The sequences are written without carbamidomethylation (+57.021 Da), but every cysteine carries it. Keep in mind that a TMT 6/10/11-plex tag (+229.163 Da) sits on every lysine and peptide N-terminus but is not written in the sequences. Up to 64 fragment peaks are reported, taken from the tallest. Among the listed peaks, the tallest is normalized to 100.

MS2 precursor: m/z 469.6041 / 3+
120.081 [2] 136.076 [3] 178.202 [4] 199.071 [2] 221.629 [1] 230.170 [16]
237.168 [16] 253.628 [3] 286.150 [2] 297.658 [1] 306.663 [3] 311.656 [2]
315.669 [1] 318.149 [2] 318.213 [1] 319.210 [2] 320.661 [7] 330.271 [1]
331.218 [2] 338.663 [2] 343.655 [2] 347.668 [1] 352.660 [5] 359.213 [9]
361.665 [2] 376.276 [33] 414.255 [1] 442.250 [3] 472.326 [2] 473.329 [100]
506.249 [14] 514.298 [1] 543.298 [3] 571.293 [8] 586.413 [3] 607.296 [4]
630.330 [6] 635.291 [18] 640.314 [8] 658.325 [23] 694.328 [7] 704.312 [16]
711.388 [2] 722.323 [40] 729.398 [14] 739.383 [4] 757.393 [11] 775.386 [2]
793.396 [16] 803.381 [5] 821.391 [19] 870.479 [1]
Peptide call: EM(ox)ESVIPK, 99%
Mods: oxidation on M2 | Bond coverage: 7 of 7 | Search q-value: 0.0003 | Precursor neutral mass: 1405.790 Da | Order not fixed by the main ion series: none
Peak identities:
473.329 y2
722.323 b4
376.276 y1
658.325 b4-CH4SO
821.391 b5
635.291 b3
704.312 b4-H2O
237.168 y2(2+)
230.170 intact tag
793.396 a5
506.249 b2
757.393 b5-CH4SO
359.213 b1
571.293 b3-CH4SO
694.328 a4
803.381 b5-H2O
607.296 a3
586.413 y3
442.250 b2-CH4SO
331.218 a1
870.479 b6-CH4SO

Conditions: Sample species: Mus musculus. Sample conditions: run type: fraction series; material: liver; genotype: Hlcs floxed; time: 24 h fasted; tmt mix: eGFP-injected control and iCre-injected Hlcs liver knockout; fraction: 16. Digestion protease: trypsin. Instrument: Orbitrap Fusion Lumos; fragmentation: HCD.